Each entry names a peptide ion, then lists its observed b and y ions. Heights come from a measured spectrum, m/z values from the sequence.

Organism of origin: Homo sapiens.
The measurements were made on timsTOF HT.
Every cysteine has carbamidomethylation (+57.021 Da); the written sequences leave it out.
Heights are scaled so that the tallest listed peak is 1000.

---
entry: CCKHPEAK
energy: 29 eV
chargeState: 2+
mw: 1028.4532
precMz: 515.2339
mz: [321.069,444.245,581.304,586.222,683.275,709.399]
abundance: [310,1000,908,529,483,402]
ion: ["b2","y4","y5","b4","b5","y6"]

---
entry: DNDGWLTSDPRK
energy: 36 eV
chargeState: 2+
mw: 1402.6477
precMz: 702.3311
mz: [230.077,345.104,400.267,402.126,515.294,588.205,602.326,701.289,703.373,802.337,816.457,1002.537,1004.396,1059.558,1174.585,1257.549]
abundance: [81,70,1000,101,79,289,175,121,690,60,618,137,33,100,49,46]
ion: ["b2","b3","y3","b4","y4","b5","y5","b6","y6","b7","y7","y8","b9","y9","y10","b11"]

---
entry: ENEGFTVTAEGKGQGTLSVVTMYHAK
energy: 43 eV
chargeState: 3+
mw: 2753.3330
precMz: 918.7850
mz: [244.093,355.209,373.135,430.157,518.268,518.272,577.225,649.313,678.273,724.836,750.360,753.347,777.341,803.871,838.943,849.429,878.389,903.464,903.929,938.983,948.497,989.507,1002.997,1035.529,1039.041,1053.521,1089.565,1119.041,1148.613,1163.099,1191.610,1249.661,1256.131,1306.682,1491.762]
abundance: [237,403,294,208,251,716,294,407,218,407,384,137,341,407,635,270,242,242,175,332,318,867,185,318,228,175,1000,284,265,242,280,123,384,133,242]
ion: ["b2","y3","b3","b4","y9^2","y4","b5","y5","b6","b14^2","y6","b15^2","b7","b16^2","y16^2","y7","b8","y17^2","b18^2","y18^2","y8","y19^2","b20^2","y9","y20^2","b21^2","y21^2","b22^2","y10","y22^2","y23^2","y11","y24^2","y12","y14"]

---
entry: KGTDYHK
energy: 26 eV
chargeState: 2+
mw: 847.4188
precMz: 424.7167
mz: [284.172,402.198,447.235,562.262,565.262,663.310,702.321,720.331]
abundance: [672,463,500,500,388,575,1000,709]
ion: ["y2","b4","y3","y4","b5","y5","b6","y6"]

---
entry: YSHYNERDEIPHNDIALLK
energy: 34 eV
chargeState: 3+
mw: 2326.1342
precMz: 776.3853
mz: [260.197,373.281,388.162,510.795,557.402,567.338,597.744,631.859,654.286,672.429,702.813,767.423,771.342,786.472,794.310,831.944,888.966,950.411,970.497,977.938,1020.584,1034.480,1039.027,1065.438,1082.543,1091.022,1194.481,1307.565]
abundance: [206,289,578,1000,367,544,755,361,456,389,217,233,483,300,383,250,400,306,355,406,172,505,294,261,256,450,267,317]
ion: ["y2","y3","b3","y9^2","y5","y10^2","b9^2","y11^2","b10^2","y6","b11^2","y13^2","b12^2","y7","b6","y14^2","y15^2","b7","y16^2","b16^2","y9","b17^2","y17^2","b8","y18^2","b18^2","b9","b10"]

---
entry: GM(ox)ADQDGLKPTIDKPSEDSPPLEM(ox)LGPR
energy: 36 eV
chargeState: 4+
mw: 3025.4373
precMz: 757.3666
mz: [329.193,513.276,556.792,770.869,831.439,928.492,1001.457,1025.545,1048.022,1112.070,1112.577,1155.052]
abundance: [746,1000,563,627,354,245,864,300,464,427,436,373]
ion: ["y3","y9^2","y10^2","y14^2","y7","y8","b19^2","y9","y19^2","y20^2","y10","b22^2"]

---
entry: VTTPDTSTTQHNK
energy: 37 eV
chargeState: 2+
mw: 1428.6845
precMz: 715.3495
mz: [261.156,398.215,615.298,815.401,916.448,1031.475,1032.484,1128.528]
abundance: [395,419,807,314,314,589,1000,444]
ion: ["y2","y3","b6","y7","y8","y9","b10","y10"]

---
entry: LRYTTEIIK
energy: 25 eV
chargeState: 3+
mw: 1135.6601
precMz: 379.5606
mz: [260.197,318.179,433.256,534.303,603.371,635.351,764.394]
abundance: [889,593,1000,593,543,593,963]
ion: ["y2","b5^2","b3","b4","y5","b5","b6"]

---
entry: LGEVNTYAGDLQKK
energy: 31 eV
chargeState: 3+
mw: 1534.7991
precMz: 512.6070
mz: [275.208,399.224,403.266,461.753,512.277,516.350,569.299,614.314,631.377,688.399,759.436,922.499,1023.547,1137.590,1236.658]
abundance: [632,400,1000,472,448,296,632,352,328,320,688,312,296,400,344]
ion: ["y2","b4","y3","y8^2","y9^2","y4","y10^2","b6","y5","y6","y7","y8","y9","y10","y11"]

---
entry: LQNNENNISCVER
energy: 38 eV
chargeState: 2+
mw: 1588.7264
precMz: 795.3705
mz: [242.150,304.162,356.193,403.230,470.236,563.261,599.278,650.293,713.321,763.377,827.364,877.420,940.448,991.463,1027.480,1120.505,1234.548,1286.579,1348.591,1415.622]
abundance: [454,283,441,605,211,763,375,1000,368,651,303,506,290,441,388,493,290,335,335,309]
ion: ["b2","y2","b3","y3","b4","y4","b5","y5","b6","y6","b7","y7","b8","y8","b9","y9","y10","b11","y11","b12"]

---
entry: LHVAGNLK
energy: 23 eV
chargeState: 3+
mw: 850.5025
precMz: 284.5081
mz: [251.150,260.197,350.219,374.240,421.256,478.277]
abundance: [1000,575,190,412,549,242]
ion: ["b2","y2","b3","y3","b4","b5"]